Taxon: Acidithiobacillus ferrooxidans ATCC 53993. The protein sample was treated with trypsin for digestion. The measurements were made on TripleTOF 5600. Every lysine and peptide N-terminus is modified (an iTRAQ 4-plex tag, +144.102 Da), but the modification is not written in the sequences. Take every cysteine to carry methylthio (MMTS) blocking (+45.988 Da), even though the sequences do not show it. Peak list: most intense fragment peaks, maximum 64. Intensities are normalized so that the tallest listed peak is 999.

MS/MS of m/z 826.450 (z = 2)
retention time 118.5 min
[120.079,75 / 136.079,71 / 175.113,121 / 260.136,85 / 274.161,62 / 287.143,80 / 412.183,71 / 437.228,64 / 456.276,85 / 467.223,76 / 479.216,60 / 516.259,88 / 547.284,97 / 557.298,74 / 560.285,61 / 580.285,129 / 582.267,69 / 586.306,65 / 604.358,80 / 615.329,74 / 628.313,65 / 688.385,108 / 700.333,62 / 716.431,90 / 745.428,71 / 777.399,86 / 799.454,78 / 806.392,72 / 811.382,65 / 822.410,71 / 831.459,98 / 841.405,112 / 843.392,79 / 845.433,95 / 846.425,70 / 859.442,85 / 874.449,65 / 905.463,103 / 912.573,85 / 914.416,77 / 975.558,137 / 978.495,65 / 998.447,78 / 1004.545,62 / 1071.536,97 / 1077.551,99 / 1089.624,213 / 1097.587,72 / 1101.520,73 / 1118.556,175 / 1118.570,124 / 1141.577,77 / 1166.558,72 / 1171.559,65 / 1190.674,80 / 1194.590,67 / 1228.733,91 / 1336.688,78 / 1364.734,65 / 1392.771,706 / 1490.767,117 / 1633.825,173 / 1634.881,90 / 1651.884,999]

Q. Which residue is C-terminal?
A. R (arginine).

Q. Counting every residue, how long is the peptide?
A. 12 amino acid residues.

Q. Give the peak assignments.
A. 1392.771 (y11); 1089.624 (y9); 975.558 (y8); 1118.570 (b8); 688.385 (y11-NH3^2); 905.463 (b6); 260.136 (b1); 120.079 (immonium F); 806.392 (b5); 1364.734 (b10); 1004.545 (b7)

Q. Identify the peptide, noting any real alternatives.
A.
1. DFRNEVVNFVLR: 99%

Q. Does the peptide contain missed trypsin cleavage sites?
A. Cleavage was missed after R3, for a total of 1.

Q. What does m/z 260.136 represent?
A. m/z 260.136 is b1: the first residue (D), charge 1+.

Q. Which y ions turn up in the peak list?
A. y8, y9 and y11.